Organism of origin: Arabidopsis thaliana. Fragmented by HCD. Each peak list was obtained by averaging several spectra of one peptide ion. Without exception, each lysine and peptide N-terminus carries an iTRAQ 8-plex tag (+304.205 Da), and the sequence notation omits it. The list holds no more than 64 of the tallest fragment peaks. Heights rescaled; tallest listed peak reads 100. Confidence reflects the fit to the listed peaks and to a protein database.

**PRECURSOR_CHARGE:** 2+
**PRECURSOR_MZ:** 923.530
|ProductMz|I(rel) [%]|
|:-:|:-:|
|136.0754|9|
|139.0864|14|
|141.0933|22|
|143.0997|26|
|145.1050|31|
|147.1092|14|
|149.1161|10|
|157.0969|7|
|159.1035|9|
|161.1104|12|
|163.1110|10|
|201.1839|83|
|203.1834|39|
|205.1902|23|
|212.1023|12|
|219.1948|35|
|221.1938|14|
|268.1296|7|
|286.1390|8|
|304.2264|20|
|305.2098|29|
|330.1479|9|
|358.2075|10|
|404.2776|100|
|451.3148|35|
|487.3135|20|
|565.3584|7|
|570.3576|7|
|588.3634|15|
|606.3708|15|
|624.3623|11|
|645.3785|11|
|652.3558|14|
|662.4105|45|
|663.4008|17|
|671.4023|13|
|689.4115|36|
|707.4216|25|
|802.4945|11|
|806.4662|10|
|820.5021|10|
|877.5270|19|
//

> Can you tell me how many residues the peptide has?
12 amino acid residues.

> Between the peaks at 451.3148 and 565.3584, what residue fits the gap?
The match is asparagine (N): gap 114.0436, residue mass 114.0429.

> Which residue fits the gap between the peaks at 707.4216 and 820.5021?
Difference 113.0805, in line with leucine or isoleucine (L/I) (residue mass 113.0841).

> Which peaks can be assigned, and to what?
451.3148 y1 +K; 565.3584 y2 +N; 662.4105 y3 +P; 806.4662 y5 +GS; 404.2776 b1 +V; 606.3708 b3 +TT; 707.4216 b4 +T; 820.5021 b5 +I; 877.5270 b6 +G; 645.3785 y3-NH3; 487.3135 b2-H2O; 588.3634 b3-H2O; 689.4115 b4-H2O; 802.4945 b5-H2O; 212.1023 internal PN; 136.0754 imm(Y); 305.2098 cleaved tag

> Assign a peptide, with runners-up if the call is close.
#1 VTTTIGYGSPNK [very strong, 99%]